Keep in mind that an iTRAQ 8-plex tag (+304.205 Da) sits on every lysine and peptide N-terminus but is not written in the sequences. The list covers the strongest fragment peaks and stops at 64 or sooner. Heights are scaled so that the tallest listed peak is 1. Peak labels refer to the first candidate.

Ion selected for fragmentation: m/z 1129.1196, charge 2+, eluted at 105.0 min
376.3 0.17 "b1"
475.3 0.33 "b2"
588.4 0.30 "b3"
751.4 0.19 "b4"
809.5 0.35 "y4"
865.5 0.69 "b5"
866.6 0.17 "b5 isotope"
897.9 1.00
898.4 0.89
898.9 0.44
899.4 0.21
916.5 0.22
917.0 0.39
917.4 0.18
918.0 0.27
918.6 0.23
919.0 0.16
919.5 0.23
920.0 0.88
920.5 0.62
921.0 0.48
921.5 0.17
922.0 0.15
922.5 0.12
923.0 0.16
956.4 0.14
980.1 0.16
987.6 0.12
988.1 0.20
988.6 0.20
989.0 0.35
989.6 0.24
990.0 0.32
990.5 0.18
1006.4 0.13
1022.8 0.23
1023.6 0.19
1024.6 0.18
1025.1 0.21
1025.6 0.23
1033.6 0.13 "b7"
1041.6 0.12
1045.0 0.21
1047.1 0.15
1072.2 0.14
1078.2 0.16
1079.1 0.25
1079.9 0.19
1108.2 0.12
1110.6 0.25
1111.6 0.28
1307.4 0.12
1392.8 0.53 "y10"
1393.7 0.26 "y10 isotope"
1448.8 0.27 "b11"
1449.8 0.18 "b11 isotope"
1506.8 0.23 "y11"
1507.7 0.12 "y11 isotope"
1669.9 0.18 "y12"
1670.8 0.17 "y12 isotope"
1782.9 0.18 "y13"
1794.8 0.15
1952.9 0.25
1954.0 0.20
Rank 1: AVIYNPATQADWTAK [99%]
Modifications: only the fixed ones
Share of listed intensity explained: 26%
Bonds covered: 7 of 14
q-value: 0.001
Protein's organism: Rattus norvegicus
Residues the ladder does not order: P6-A7, T8-D11, W12-K15

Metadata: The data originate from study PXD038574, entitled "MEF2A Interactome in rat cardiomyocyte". The sample analysed here came from Rattus norvegicus. Experimental condition: strain: Sprague Dawley; material: primary neonatal cardiomyocytes; treatment: anti-Flag immunoprecipitation; medium: DMEM/F12 with 10% fetal bovine serum; mixed conditions: 3 Flag-MEF2A transfected and 3 non-transfected control IPs. Digest: trypsin. MS instrument: Orbitrap Fusion | fragmentation: CID. Fragment tolerance: 0.5 m/z.